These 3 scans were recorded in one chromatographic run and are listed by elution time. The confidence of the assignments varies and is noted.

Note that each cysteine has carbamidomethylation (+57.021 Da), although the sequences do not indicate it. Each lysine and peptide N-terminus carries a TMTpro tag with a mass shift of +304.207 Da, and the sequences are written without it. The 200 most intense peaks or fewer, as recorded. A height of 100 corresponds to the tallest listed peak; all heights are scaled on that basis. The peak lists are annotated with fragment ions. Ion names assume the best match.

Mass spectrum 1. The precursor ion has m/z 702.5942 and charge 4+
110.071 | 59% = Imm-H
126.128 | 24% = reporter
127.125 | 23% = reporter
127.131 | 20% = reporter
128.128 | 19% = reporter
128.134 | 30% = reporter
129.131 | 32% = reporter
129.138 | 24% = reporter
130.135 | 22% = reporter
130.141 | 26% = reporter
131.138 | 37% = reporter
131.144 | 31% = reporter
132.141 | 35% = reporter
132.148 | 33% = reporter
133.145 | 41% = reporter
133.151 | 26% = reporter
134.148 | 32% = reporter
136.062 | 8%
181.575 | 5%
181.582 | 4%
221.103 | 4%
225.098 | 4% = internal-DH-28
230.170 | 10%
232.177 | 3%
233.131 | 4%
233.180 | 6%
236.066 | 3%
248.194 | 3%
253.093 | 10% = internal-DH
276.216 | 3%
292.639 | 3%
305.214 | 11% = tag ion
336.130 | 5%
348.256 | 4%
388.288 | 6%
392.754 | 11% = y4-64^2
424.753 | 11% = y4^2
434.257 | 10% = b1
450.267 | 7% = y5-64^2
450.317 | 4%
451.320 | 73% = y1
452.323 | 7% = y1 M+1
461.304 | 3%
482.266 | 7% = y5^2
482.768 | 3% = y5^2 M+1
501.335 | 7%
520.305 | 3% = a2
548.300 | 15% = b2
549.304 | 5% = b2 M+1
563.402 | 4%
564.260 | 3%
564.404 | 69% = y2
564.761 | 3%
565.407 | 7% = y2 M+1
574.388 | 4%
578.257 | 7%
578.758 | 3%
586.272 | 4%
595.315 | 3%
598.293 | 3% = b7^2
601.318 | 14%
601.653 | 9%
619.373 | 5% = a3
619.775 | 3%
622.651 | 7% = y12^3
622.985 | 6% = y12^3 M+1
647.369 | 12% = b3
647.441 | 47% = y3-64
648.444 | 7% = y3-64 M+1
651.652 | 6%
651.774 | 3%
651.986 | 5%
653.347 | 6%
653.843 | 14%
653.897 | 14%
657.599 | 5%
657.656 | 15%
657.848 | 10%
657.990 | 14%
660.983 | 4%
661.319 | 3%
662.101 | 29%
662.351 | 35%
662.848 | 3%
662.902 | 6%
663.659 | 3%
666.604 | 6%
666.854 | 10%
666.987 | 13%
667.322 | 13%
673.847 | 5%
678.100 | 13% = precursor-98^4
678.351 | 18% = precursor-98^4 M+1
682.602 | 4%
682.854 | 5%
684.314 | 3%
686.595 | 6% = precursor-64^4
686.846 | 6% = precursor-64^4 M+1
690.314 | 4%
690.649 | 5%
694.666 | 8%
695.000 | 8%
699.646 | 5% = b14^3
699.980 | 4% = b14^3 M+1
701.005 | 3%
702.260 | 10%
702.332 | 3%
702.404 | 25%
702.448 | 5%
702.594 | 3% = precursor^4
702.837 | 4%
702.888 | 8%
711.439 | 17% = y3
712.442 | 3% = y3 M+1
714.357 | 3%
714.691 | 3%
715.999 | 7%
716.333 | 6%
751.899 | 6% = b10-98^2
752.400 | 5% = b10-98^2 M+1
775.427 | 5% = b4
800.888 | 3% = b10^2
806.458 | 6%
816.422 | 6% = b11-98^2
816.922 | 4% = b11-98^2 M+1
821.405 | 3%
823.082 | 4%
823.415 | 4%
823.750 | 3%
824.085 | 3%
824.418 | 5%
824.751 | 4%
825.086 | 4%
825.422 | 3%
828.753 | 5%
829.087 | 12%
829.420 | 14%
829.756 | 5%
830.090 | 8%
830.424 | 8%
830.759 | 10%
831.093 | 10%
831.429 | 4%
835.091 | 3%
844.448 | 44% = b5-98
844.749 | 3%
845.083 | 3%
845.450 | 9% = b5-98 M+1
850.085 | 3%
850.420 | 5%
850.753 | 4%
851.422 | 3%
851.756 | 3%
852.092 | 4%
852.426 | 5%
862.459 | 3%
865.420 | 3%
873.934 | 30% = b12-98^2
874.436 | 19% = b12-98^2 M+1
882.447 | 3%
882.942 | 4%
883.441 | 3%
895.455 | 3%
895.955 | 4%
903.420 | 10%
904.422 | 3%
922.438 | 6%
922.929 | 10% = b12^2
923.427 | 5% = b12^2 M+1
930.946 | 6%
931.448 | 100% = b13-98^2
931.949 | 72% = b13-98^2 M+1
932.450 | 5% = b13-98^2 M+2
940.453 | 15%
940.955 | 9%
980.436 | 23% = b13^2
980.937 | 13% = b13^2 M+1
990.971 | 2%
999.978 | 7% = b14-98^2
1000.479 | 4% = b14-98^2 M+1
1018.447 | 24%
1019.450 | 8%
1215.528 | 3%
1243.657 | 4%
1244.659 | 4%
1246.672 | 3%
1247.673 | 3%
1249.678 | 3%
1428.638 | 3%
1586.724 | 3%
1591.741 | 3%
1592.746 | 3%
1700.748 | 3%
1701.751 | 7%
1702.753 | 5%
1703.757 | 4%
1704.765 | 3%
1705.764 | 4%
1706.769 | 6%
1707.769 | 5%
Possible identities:
1. ENVQS(ph)PRYLEEDDHM(ox)IK (0.99)

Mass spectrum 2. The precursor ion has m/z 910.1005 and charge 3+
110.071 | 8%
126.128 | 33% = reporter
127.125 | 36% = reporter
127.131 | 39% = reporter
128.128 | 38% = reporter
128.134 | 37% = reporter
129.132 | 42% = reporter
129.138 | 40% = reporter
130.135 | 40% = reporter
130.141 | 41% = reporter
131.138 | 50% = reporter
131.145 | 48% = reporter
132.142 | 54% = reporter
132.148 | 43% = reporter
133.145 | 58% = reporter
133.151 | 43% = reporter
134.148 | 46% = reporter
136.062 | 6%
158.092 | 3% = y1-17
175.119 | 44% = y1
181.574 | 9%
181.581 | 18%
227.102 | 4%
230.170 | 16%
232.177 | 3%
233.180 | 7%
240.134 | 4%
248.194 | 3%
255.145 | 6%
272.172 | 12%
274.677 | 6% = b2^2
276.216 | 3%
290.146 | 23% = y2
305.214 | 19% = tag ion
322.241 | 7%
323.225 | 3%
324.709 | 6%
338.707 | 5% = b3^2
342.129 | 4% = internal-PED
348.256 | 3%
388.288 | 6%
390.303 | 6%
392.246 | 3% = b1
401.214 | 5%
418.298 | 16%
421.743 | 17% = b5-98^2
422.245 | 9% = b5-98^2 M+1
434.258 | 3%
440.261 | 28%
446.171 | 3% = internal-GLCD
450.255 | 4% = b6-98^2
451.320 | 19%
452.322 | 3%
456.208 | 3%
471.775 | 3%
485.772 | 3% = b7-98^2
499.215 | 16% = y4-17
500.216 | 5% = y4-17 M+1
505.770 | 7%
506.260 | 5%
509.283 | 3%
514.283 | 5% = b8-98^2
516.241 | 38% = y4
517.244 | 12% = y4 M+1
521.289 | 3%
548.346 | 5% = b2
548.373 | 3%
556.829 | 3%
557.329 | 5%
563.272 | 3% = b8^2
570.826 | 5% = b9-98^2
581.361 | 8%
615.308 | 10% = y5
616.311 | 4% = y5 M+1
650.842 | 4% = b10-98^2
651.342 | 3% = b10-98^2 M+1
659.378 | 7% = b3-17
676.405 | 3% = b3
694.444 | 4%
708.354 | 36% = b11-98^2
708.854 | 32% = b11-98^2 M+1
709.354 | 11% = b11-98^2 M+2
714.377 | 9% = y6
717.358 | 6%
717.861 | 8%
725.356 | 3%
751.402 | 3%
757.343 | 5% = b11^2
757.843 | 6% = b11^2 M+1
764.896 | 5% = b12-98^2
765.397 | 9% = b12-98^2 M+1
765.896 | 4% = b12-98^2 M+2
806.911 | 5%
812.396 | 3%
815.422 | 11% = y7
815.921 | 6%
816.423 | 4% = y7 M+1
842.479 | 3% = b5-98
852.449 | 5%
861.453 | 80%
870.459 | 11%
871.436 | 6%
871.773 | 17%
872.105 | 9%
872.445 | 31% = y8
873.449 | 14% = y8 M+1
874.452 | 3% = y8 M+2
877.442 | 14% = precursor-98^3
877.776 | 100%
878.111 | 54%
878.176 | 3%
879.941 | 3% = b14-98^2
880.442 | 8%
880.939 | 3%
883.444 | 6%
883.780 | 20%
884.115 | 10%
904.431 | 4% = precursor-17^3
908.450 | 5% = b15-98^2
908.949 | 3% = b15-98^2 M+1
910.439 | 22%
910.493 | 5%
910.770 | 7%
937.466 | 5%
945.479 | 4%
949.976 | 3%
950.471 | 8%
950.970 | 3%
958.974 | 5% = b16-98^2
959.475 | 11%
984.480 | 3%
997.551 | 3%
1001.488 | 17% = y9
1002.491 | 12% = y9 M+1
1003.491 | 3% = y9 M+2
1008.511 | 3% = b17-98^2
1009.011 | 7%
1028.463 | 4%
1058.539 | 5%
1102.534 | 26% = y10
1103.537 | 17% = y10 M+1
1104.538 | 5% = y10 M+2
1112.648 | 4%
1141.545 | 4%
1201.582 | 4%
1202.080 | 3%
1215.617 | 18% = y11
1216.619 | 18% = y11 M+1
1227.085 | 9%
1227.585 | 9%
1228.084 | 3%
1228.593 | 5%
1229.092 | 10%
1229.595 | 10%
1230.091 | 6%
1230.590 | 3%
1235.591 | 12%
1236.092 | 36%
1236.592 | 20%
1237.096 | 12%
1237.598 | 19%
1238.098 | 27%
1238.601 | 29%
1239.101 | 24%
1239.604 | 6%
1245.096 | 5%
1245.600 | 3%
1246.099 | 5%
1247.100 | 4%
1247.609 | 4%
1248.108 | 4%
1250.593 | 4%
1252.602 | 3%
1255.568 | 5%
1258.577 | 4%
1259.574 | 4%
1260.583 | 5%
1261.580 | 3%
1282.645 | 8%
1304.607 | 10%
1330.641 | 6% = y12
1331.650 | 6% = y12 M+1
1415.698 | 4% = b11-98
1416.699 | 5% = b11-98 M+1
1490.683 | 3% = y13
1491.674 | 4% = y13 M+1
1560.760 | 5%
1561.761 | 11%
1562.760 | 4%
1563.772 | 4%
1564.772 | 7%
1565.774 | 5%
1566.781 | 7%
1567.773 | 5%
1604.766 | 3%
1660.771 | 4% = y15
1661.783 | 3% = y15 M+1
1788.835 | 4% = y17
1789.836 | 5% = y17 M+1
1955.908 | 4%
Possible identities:
1. SRQPS(ph)GAGLCDITEGTVVPEDR (0.99)

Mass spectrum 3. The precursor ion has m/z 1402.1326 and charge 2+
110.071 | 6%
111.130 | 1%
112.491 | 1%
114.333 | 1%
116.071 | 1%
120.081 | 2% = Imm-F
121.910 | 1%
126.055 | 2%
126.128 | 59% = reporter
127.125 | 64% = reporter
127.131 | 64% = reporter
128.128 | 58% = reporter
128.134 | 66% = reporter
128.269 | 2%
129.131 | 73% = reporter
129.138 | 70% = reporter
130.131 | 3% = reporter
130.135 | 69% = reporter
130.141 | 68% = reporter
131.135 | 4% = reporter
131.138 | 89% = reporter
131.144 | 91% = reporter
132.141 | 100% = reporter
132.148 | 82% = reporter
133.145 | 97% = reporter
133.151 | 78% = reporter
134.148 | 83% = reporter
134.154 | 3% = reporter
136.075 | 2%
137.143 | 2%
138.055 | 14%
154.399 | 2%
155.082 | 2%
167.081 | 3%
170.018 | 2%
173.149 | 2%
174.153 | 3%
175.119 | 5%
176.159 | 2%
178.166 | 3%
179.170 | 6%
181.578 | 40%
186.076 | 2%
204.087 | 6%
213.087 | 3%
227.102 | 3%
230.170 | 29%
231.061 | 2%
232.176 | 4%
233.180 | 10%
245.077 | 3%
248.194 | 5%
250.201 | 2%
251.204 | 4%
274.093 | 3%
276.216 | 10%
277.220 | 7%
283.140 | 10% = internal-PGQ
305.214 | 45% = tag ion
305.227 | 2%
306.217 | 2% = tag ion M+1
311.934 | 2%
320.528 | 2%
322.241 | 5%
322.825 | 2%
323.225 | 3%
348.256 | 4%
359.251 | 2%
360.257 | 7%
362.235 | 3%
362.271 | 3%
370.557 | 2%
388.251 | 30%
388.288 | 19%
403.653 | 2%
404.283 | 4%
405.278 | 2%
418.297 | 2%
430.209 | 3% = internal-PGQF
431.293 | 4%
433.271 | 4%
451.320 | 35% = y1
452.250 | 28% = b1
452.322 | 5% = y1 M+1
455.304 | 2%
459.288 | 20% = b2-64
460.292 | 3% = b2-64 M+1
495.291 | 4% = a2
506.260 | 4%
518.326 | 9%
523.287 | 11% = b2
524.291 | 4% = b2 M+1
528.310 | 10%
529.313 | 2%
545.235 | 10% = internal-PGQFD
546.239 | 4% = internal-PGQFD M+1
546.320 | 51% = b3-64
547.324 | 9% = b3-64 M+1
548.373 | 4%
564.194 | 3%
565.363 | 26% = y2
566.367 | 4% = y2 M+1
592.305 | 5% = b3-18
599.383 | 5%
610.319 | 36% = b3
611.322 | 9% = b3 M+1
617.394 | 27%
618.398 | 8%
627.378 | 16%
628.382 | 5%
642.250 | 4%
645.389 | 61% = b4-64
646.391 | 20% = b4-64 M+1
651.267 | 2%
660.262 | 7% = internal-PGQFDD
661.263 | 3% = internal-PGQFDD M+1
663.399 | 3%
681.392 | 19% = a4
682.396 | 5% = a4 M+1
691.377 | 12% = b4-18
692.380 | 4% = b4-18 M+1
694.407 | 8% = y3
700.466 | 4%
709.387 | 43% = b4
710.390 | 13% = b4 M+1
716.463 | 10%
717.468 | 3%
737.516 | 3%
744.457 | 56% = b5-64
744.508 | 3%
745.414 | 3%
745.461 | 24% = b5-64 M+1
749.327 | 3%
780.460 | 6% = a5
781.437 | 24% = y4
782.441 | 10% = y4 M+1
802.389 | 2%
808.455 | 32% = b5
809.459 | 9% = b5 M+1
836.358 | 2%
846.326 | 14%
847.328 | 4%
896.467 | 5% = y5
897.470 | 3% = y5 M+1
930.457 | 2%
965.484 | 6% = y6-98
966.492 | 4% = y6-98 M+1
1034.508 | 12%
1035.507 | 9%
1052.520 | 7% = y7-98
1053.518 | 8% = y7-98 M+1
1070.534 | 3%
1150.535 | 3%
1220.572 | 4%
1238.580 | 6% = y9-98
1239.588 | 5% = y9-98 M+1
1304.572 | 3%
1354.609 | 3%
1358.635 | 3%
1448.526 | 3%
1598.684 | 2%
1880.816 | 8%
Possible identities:
1. M(ox)ASVVPGQFDDADSS(ph)DSENK (0.75)
2. M(ox)ASVVPGQFDDADS(ph)SDSENK (0.20)

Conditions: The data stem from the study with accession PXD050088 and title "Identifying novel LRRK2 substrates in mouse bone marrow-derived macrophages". Origin (species): Mus musculus. The study asks how the Parkinson's disease-linked LRRK2 G2019S variant, and a kinase-dead D1994A mutant, change LRRK2 substrate phosphorylation in mouse bone marrow-derived macrophages after lysosomal damage. Wild-type and mutant macrophages, untreated or treated with LLOMe, were compared by TMTpro 16-plex proteomics and phosphoproteomics with four replicates per condition. The sample: material: bone marrow-derived macrophages. Digest: trypsin. Data were collected with HCD fragmentation on Orbitrap Eclipse.